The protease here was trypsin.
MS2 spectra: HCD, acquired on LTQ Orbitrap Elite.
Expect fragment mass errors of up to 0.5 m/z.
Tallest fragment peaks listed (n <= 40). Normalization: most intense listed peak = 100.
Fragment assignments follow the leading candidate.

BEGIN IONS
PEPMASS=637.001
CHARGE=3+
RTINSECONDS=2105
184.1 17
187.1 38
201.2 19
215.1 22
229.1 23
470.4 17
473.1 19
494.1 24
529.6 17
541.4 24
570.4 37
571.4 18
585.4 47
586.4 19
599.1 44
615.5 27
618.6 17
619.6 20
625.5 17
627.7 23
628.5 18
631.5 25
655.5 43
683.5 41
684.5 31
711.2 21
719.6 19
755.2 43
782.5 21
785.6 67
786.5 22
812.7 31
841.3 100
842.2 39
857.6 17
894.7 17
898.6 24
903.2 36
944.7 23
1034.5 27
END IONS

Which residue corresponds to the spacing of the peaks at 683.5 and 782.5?
The separation is 99.0, consistent with valine (V) at residue mass 99.1.

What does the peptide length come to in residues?
Residues: 18.

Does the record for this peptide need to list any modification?
No, none.

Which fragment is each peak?
y5 570.4
y6 +L 683.5
y7 +V 782.5
y10(2+) +GNK 541.4
y11(2+) +D 599.1
y12(2+) +I 655.5
y13(2+) +Q 719.6
y14(2+) +A 755.2
y15(2+) +D 812.7
y16(2+) +G 841.3
b2 +NN 229.1
a2 or b4(2+) 201.2
y5 13C 571.4

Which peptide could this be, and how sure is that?
#1 NNGDAQIDGNKVLANLPR (confident, 99%)

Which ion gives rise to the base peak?
That peak, m/z 841.3, is y16(2+): the last 16 residues (GDAQIDGNKVLANLPR), charge 2+.